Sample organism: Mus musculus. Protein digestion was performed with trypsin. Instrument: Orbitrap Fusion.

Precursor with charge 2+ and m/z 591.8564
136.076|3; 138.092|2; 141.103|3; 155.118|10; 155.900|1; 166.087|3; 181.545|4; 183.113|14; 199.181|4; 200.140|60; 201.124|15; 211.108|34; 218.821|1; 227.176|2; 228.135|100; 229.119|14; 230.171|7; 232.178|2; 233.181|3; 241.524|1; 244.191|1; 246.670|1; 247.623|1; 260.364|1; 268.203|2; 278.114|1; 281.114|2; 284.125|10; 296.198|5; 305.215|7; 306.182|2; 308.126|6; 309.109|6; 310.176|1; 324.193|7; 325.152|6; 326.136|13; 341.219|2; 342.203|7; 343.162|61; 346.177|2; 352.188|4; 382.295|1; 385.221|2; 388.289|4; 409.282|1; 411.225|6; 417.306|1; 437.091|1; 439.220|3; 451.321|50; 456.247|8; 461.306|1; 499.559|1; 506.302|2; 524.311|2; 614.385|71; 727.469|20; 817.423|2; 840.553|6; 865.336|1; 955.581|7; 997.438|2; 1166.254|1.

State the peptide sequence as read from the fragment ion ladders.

Precursor (2+) at m/z 591.8564: neutral mass 1181.698 Da.

y ladder from the C-terminus, baseline water + proton = 19.018:
y1 451.321: +432.303 = K(+304.21)
y2 614.385: +163.064 = Y
y3 727.469: +113.084 = L/I
y4 840.553: +113.084 = L/I
y5 955.581: +115.028 = D
The gap from the last y ion to the whole peptide (MH+) is 227.12, which corresponds to a gap that may be A + R, or L/I + N, or Q + V (this step gives no order)

b series, read from the N-terminus, starting from a proton (1.007):
b2 228.135: +227.128 = a gap that may be A + R, or L/I + N, or Q + V (this step gives no order)
b3 343.162: +115.027 = D
b4 456.247: +113.085 = L/I
Remaining mass between the last b ion and MH+ - H2O: 708.45 = an unassigned stretch

From these steps alone: [227.128 Da]DLLYK(tmtpro). Any L could be I.

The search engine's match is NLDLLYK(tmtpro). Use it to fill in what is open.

The gap of 227.128 is NL, calculated 227.127.
Its calculated mass is 1181.698 Da, and the precursor gives 1181.698.

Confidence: very high
Peak annotations: 136.08 [Imm-Y], 199.18 [int(LL-CO)], 200.14 [a(2)], 201.12 [int(LD-CO)], 211.11 [b(2)-NH3], 227.18 [int(LL)], 228.14 [b(2)], 229.12 [int(LD)], 305.22 [tag ion], 325.15 [b(3)-H2O], 326.14 [b(3)-NH3], 342.20 [int(LDL)], 343.16 [b(3)], 439.22 [b(4)-NH3], 451.32 [y(1)], 456.25 [b(4)], 614.39 [y(2)], 727.47 [y(3)], 840.55 [y(4)], 955.58 [y(5)]